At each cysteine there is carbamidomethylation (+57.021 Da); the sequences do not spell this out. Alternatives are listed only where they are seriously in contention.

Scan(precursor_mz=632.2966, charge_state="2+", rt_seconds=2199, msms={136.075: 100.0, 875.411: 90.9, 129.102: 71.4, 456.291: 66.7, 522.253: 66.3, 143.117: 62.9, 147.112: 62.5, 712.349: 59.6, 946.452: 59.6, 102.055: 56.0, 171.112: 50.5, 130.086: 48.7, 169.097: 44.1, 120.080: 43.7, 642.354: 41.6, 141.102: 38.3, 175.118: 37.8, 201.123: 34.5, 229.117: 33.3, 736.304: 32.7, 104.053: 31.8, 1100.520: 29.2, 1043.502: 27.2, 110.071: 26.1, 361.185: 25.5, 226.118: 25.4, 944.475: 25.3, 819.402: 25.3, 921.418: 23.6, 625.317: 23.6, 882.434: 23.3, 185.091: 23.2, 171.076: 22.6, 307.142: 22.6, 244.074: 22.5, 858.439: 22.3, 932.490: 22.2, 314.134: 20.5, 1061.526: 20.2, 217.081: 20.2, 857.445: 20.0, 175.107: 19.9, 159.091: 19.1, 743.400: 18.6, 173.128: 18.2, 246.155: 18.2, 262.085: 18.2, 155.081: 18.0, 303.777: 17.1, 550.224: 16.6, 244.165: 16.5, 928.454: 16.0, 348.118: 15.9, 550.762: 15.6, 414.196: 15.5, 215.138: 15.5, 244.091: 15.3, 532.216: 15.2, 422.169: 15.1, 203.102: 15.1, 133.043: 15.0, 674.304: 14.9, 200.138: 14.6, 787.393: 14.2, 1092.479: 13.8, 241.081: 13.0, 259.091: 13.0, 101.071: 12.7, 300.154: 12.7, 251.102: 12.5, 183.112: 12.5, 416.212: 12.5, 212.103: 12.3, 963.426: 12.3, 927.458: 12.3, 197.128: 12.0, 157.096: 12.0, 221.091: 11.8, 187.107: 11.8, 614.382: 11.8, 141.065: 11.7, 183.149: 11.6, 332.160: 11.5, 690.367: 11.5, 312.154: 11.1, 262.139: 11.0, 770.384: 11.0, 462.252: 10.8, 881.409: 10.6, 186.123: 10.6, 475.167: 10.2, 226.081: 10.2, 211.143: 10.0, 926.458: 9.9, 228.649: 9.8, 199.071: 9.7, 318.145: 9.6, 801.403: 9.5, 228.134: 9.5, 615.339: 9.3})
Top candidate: YGPAYSYSLDK
Reliability: 99%
Formula: C59H82N12O19; Calculated monoisotopic mass: 1262.5819 Da; Intensity explained: 31%; Bond coverage: 9 of 10; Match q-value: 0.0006; Protein match: Muscle M-line assembly protein unc-89-like (LOC116305184, A0A6P8IYK7); Position in protein: 482-492
Labelled peaks:
147.11 → y1
262.14 → y2
462.25 → y4
625.32 → y5
712.35 → y6
875.41 → y7
946.45 → y8
1043.50 → y9
522.25 → y9++
1100.52 → y10
550.76 → y10++
221.09 → b2
318.15 → b3
129.10 → y1-H2O
130.09 → y1-NH3
226.12 → int(GPA)
332.16 → int(PAY)
136.08 → immonium Y

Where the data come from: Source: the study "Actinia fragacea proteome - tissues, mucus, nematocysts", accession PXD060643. Source organism: Actinia fragacea. Conditions of this sample: extract: SDT buffer protein extract, trypsin digest. Digestion: trypsin. Acquired on Q Exactive HF with HCD.